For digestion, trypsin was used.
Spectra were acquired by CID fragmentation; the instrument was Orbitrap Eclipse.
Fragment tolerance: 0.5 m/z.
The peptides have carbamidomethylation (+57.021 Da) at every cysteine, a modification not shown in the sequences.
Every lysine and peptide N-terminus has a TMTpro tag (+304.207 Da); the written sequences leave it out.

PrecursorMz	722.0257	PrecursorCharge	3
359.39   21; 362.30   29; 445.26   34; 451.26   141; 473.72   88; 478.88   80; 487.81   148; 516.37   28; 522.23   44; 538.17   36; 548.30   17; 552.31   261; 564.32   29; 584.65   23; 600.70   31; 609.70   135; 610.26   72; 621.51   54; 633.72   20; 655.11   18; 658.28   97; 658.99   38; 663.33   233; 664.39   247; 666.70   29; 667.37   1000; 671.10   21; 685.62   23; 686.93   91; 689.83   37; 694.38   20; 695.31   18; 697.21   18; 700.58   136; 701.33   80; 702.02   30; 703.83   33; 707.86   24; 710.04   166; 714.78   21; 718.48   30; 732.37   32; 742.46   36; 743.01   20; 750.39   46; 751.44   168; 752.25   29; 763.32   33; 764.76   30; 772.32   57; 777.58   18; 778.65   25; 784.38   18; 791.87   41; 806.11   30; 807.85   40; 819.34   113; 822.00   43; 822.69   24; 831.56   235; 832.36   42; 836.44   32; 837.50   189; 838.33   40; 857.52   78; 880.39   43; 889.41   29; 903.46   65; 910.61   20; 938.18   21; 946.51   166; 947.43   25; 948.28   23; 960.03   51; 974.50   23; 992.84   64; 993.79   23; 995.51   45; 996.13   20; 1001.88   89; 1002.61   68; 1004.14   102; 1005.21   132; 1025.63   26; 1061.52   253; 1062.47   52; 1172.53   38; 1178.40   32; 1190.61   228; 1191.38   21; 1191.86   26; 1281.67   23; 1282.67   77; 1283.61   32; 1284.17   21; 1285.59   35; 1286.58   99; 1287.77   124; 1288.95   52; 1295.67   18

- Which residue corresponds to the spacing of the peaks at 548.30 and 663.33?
  gap=115.03; residue=aspartate (D); residue mass=115.03

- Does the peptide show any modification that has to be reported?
  No reportable modification.

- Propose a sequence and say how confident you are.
  GWDSSHEDDLPVYLAR, probability 99%

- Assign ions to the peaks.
  b1: 362.30
y8++: 473.72
b6++: 487.81
b2: 548.30
b7++: 552.31
b8++: 609.70
b9-H2O++: 658.28
b3: 663.33
y11++: 664.39
b9++: 667.37
y6-NH3: 701.33
y12++: 707.86
y6: 718.48
b4-H2O: 732.37
b4: 750.39
y13++: 751.44
b11++: 772.32
b5-H2O: 819.34
b12++: 822.00
y7: 831.56
y7 iso1: 832.36
b5: 837.50
b5 iso1: 838.33
b13++: 903.46
y8: 946.51
y8 iso1: 947.43
b14++: 960.03
b6: 974.50
b15++: 995.51
y9: 1061.52
y9 iso1: 1062.47
y10: 1190.61

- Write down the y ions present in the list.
  y6, y7, y8, y9, y10, y11, y12 and y13.